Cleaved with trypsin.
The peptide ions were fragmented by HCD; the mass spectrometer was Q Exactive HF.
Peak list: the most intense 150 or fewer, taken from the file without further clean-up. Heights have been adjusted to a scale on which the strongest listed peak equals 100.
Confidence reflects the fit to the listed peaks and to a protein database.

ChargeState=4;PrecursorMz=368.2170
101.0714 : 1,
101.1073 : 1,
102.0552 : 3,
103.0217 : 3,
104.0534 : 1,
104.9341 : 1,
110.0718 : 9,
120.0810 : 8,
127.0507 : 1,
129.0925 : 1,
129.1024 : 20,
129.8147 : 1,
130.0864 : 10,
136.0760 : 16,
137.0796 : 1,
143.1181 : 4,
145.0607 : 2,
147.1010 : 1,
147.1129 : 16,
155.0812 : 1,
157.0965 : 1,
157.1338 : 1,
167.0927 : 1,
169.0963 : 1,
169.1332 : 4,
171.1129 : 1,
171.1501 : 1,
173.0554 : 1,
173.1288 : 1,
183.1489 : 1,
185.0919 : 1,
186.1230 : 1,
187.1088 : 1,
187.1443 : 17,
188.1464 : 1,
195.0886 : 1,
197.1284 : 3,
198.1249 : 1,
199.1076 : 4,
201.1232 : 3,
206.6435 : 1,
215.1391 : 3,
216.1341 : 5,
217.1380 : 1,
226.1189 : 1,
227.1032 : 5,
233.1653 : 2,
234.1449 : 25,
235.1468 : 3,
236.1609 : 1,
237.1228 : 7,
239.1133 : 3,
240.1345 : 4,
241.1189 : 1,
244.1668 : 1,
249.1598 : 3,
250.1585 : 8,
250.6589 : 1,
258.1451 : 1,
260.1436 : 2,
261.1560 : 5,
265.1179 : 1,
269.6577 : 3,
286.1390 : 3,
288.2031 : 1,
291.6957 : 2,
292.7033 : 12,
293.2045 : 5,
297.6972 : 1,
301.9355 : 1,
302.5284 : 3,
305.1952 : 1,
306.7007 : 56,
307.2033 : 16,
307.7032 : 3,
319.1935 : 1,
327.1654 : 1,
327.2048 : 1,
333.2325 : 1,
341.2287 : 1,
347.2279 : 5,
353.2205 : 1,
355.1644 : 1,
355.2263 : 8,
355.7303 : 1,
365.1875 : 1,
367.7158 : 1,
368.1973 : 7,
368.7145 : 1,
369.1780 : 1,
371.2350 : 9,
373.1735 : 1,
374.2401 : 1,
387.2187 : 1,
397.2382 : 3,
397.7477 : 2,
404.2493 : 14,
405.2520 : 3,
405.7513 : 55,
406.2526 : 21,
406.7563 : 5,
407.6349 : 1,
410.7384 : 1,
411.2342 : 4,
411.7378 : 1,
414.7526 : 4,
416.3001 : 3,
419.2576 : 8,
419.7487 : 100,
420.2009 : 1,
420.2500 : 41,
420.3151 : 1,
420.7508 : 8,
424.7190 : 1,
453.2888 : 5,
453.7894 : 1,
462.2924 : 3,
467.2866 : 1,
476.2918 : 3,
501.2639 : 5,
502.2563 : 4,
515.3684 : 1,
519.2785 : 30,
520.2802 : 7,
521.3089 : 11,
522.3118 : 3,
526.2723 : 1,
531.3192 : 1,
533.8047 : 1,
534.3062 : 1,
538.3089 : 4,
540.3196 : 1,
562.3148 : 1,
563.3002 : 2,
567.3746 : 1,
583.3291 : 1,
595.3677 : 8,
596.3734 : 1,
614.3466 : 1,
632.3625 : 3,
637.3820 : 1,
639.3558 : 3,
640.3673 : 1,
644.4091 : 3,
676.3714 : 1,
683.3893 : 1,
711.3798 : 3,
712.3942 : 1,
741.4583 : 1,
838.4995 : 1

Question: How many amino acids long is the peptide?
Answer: Length: 13 residues.

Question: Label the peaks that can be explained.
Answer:
| m/z | ion |
|---|---|
| 147.1129 | y1 |
| 234.1449 | y2 |
| 347.2279 | y3 |
| 404.2493 | y4 |
| 519.2785 | y5 |
| 260.1436 | y5 2+ |
| 632.3625 | y6 |
| 206.6435 | b3 2+ |
| 250.1585 | b4 2+ |
| 306.7007 | b5 2+ |
| 355.2263 | b6 2+ |
| 419.7487 | b7 2+ |
| 476.2918 | b8 2+ |
| 533.8047 | b9 2+ |
| 562.3148 | b10 2+ |
| 129.1024 | y1-H2O |
| 130.0864 | y1-NH3 |
| 216.1341 | y2-H2O |
| 501.2639 | y5-H2O |
| 502.2563 | y5-NH3 |
| 614.3466 | y6-H2O |
| 120.0810 | b2-NH3 2+ |
| 595.3677 | b5-NH3 |
| 297.6972 | b5-H2O 2+ |
| 410.7384 | b7-H2O 2+ |
| 411.2342 | b7-NH3 2+ |
| 467.2866 | b8-H2O 2+ |
| 143.1181 | internal GL-CO |
| 145.0607 | internal DG-CO |
| 171.1129 | internal GL |
| 173.0554 | internal DG |
| 173.1288 | internal SL-CO |
| 199.1076 | internal PE-CO |
| 201.1232 | internal SL |
| 227.1032 | internal PE |
| 240.1345 | internal GLS-H2O |
| 258.1451 | internal GLS |
| 286.1390 | internal IDG |
| 373.1735 | internal DGLS |
| 101.1073 | immonium K |
| 102.0552 | immonium E |
| 217.1380 | y2-H2O M+1 |
| 235.1468 | y2 M+1 |
| 250.6589 | b4 2+ M+1 |
| 307.2033 | b5 2+ M+1 |
| 307.7032 | b5 2+ M+2 |
| 355.7303 | b6 2+ M+1 |
| 405.2520 | y4 M+1 |
| 411.7378 | b7-NH3 2+ M+1 |
| 420.2500 | b7 2+ M+1 |
| 420.7508 | b7 2+ M+2 |
| 520.2802 | y5 M+1 |
| 534.3062 | b9 2+ M+1 |
| 596.3734 | b5-NH3 M+1 |

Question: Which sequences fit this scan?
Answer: RVRSLPEIDGLSK (prob. 0.99)

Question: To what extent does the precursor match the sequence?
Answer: Using the theoretical m/z of 368.2163, one obtains an error of +1.8 ppm.

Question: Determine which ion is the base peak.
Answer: The peak at m/z 419.7487 is assigned to b7 2+, which represents the first 7 residues (RVRSLPE), charge 2+.

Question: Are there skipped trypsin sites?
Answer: missed=2; after R1 and R3.